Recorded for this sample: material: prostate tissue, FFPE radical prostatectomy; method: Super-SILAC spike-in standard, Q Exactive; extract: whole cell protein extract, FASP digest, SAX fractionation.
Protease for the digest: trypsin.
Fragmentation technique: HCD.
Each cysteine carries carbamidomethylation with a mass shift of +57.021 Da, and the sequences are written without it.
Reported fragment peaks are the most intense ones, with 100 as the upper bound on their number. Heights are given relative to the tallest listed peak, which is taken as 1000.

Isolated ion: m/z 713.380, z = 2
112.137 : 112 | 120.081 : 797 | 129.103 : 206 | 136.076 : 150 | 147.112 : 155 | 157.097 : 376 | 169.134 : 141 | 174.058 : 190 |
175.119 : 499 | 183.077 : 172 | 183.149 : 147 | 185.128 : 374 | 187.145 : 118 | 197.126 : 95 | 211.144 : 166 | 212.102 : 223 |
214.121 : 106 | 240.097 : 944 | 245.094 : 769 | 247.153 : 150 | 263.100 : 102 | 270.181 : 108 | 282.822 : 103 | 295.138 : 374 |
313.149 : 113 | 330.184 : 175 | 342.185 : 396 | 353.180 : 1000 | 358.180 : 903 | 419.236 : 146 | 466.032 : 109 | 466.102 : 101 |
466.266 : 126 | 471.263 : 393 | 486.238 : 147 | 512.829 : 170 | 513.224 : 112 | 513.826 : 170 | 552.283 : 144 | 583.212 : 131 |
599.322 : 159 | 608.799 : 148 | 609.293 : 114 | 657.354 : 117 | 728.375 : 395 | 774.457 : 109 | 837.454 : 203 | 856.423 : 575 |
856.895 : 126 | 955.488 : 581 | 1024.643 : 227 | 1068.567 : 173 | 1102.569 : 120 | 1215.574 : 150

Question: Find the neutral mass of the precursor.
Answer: The expression (m/z − 1.00728) × 2 evaluates to 1424.745 Da.

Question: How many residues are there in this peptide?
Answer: 12 residues in total.

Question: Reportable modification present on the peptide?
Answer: Yes, it carries acetylation on the N-terminus.

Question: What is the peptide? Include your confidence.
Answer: {"(ac)-MALLVQELSSHR": "almost certain"}

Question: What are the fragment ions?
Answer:
  174.058 b(1)
  175.119 y(1)
  245.094 b(2)
  330.184 a(3)
  358.180 b(3)
  471.263 b(4)
  486.238 y(4)
  599.322 y(5)
  728.375 y(6)
  856.423 y(7)
  955.488 y(8)
  1068.567 y(9)

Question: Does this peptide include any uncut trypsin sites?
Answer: No.

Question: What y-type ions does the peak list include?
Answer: y1, y4, y5, y6, y7, y8 and y9.

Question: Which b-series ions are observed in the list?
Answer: b1, b2, b3 and b4.